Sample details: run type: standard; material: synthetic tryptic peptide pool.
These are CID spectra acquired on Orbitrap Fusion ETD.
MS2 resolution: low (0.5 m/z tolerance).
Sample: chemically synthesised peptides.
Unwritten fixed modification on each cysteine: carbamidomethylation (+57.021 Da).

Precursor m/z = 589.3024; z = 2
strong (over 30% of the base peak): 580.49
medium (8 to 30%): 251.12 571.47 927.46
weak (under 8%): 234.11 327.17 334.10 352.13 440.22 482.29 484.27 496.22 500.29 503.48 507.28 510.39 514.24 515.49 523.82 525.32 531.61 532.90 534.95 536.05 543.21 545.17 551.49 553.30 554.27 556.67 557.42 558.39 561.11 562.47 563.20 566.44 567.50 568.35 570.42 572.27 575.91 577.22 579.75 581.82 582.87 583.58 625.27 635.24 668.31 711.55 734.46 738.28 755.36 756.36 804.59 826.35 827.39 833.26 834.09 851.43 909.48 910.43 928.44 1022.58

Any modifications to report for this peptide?
None to report.

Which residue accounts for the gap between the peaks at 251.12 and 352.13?
They sit 101.01 apart, and that matches threonine (T) (residue mass 101.05).

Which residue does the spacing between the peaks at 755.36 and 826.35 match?
Gap of 70.99 observed, consistent with residue mass 71.04 for alanine (A).

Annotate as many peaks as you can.
327.17: y3, 553.30: y5, 755.36: y7, 826.35: y8, 927.46: y9, 532.90: y10++, 251.12: b2, 352.13: b3, 851.43: b8, 909.48: y9-H2O, 523.82: y10-H2O++, 234.11: b2-NH3, 580.49: precursor-H2O++, 554.27: y5 M+1, 756.36: y7 M+1, 827.39: y8 M+1, 928.44: y9 M+1

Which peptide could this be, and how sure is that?
LHTASDLLGNH
Confidence: confident, 99%